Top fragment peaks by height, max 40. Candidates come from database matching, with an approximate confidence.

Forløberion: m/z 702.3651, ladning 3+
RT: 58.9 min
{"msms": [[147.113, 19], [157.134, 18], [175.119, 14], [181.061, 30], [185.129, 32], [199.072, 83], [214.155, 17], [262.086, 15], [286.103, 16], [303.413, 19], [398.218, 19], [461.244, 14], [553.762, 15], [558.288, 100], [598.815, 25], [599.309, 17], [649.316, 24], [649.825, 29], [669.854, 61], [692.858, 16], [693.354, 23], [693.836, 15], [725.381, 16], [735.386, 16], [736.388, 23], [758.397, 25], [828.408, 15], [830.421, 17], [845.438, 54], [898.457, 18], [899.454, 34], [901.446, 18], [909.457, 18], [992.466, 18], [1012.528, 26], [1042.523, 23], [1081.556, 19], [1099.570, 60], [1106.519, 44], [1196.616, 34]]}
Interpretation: IFHAPNASAPSSSLSTFKDK
Confidence: 90%
Modifications: none
Elemental formula: C94H145N25O30
Calculated mass: 2104.0589 Da
Matched intensity: 21%
Taxon: Homo sapiens
Neutral mass: 2104.073 Da
Order taken from the database: I1-H3, A4-A9, S12-L14, S15-D19
Ions assigned: y10 1099.57, y11 1196.62, y9 1012.53, y11++ 598.82, b3 398.22, y10-H2O 1081.56, y1 147.11, b9 909.46, y6 725.38

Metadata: Organism of origin: Homo sapiens. Enzyme: trypsin. Tandem mass spectra were obtained on Q Exactive HF by means of HCD fragmentation.